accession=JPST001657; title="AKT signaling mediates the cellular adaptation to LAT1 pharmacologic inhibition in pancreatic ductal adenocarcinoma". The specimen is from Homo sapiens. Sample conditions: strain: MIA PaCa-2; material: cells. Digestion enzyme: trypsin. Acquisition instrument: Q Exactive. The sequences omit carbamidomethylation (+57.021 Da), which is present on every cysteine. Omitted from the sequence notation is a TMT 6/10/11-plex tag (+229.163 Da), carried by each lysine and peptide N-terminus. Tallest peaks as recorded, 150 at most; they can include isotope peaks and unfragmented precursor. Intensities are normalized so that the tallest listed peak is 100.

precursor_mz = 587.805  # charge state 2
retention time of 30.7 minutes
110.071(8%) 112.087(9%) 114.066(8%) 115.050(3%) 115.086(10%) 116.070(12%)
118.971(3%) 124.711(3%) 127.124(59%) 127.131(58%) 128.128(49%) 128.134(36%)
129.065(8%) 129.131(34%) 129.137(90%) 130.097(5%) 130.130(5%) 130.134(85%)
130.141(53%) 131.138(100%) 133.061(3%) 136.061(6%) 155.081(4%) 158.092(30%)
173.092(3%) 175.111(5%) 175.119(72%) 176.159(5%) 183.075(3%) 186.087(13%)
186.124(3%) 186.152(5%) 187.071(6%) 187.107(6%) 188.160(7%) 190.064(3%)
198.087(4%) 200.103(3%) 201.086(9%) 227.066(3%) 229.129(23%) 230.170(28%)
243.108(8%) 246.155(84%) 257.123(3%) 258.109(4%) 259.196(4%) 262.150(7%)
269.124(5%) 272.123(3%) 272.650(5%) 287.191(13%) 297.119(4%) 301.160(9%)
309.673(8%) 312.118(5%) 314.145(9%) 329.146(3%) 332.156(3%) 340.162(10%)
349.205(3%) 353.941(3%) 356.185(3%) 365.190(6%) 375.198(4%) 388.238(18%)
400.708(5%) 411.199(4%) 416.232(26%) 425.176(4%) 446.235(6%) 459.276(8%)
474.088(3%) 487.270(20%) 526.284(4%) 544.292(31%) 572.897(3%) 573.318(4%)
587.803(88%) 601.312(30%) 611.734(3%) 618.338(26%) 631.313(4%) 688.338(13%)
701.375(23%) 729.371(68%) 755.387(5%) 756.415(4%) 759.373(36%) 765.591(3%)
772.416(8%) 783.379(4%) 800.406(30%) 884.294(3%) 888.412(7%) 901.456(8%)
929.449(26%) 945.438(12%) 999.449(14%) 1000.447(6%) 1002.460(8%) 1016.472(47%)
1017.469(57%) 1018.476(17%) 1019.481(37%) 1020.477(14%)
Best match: GEAGGQAEAR
ID confidence: 0.99
Mods: only the fixed ones; Theoretical neutral mass: 1173.5941 Da; Matched intensity: 75%; Cleavages seen: 9 of 9; Protein's organism: Homo sapiens; Measured neutral mass: 1173.595 Da
Fragment ions:
112.087	R-NH3 immonium
115.050	int GG
127.124	tag reporter
127.131	tag reporter
128.128	tag reporter
128.134	tag reporter
129.065	int AG
129.131	tag reporter
129.137	tag reporter
130.130	tag reporter
130.134	tag reporter
130.141	tag reporter
131.138	tag reporter
158.092	y1-NH3
173.092	int EA-CO
175.119	y1
183.075	int EA-H2O
186.087	int GQ
200.103	int QA
201.086	int EA
229.129	y2-NH3
230.170	tag ion
243.108	int GGQ
246.155	y2
257.123	int GQA
258.109	int EAG
259.196	a1
272.123	int AEA
287.191	b1
314.145	int AGGQ
329.146	int QAE
375.198	y3
388.238	a2
416.232	b2
446.235	y4
459.276	a3
487.270	b3
526.284	b4-H2O
544.292	b4
573.318	a5
587.803	prec++
601.312	b5
631.313	y6
688.338	y7
701.375	a6
729.371	b6
759.373	y8
772.416	a7
783.379	b7-NH3
800.406	b7
888.412	y9
901.456	a8
929.449	b8